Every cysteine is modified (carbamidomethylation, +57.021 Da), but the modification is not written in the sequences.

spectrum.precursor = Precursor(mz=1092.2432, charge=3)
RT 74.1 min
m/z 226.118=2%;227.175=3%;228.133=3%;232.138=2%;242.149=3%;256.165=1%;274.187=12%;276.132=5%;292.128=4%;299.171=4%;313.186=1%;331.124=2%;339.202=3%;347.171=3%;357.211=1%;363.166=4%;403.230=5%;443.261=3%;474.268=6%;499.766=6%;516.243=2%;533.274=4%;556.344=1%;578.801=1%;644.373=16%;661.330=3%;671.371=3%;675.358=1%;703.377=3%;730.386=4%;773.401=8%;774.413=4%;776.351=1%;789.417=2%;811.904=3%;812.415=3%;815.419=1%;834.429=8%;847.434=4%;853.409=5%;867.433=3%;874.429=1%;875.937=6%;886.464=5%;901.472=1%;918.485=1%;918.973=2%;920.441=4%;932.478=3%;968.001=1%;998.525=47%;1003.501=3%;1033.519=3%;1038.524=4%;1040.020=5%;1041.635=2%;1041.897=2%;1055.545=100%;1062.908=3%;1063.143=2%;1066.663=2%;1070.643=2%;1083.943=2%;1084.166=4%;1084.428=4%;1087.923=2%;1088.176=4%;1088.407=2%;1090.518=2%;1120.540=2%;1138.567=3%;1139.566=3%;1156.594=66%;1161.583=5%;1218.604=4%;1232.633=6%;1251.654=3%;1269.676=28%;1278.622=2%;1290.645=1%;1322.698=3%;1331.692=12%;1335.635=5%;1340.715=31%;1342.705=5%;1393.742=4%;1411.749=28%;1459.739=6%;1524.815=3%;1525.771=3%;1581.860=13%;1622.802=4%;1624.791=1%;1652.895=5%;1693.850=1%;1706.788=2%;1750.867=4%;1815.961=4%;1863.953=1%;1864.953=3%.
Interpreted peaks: {"274.187": "y2 +VR", "403.230": "y3 +E", "474.268": "y4 +A", "644.373": "y6 +GL", "773.401": "y7 +E", "901.472": "y8 +Q", "998.525": "y9 +P", "499.766": "y9²⁺", "1055.545": "y10 +G", "1156.594": "y11 +T", "578.801": "y11²⁺", "1269.676": "y12 +L", "1340.715": "y13 +A", "1411.749": "y14 +A", "1524.815": "y15 +I", "1581.860": "y16 +G", "1652.895": "y17 +A", "1815.961": "y18 +Y", "443.261": "b4", "556.344": "b5 +I", "671.371": "b6 +D", "815.419": "b8 +SG", "886.464": "b9 +A", "1033.519": "b10 +F", "1161.583": "b11 +Q", "1232.633": "b12 +A", "1331.692": "b13 +V", "1459.739": "b14 +Q", "730.386": "b14²⁺", "1622.802": "b15 +Y", "811.904": "b15²⁺", "1693.850": "b16 +A", "847.434": "b16²⁺", "1750.867": "b17 +G", "875.937": "b17²⁺", "1863.953": "b18 +I", "932.478": "b18²⁺", "968.001": "b19²⁺ +A", "1251.654": "b25²⁺", "1038.524": "y10-NH3", "1138.567": "y11-H2O", "1139.566": "y11-NH3", "1322.698": "y13-H2O", "1393.742": "y14-H2O", "867.433": "b17-NH3²⁺", "226.118": "int. PQ", "228.133": "int. NI", "242.149": "int. AGI", "256.165": "int. IAA", "276.132": "int. FQ", "292.128": "int. QY", "299.171": "int. QAV", "313.186": "int. AGIA", "331.124": "int. DSGA", "347.171": "int. AFQ", "357.211": "int. AALT", "363.166": "int. QYA", "1864.953": "b18 isotope"}
Proposed sequence: IKSNIDSGAFQAVQYAGIAALTGPQEGLAEVR
Estimated confidence: secure
Elemental formula: C144H232N40O47
Share of listed intensity explained: 81%
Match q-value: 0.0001
From protein: LL-diaminopimelate aminotransferase (dapL, Q2RK33)
Location: 263-294
Protein's organism: Moorella thermoacetica
Measured neutral mass: 3273.708 Da

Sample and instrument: Sample source (organism): Moorella thermoacetica ATCC 39073. Conditions of this sample: strain: ATCC 39073; material: spores; treatment: sporulation at 55 °C; medium: meat liver agar; extract: total spore protein extract. The digesting enzyme was trypsin. The instrument was Exactive Plus, and the fragmentation method was HCD.